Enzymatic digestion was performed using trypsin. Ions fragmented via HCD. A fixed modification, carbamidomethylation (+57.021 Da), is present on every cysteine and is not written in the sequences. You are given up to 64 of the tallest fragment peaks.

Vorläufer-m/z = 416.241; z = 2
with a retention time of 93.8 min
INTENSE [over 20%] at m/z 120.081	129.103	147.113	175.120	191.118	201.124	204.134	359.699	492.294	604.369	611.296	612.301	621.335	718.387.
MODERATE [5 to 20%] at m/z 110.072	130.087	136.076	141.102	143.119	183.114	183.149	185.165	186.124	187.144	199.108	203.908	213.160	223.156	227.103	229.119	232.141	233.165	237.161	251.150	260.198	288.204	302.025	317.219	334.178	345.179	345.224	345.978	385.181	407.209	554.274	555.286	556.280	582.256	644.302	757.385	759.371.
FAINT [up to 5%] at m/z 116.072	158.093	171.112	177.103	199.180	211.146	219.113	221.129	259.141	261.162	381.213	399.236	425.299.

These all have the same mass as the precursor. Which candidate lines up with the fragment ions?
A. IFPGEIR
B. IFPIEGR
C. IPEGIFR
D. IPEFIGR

The answer is D, IPEFIGR. b and y ions matched to peaks: 5 for A, 5 for B, 6 for C and 8 for D.

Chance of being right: 0.90
Lower-ranked matches: LPEFIGR [0.10]
Peak identities under the best match: F immonium 120.081; y1-NH3 158.093; y1 175.120; a2 183.149; b2 211.146; y2 232.141; y3 345.224; y6++ 359.699; y4 492.294; y5 621.335; y6 718.387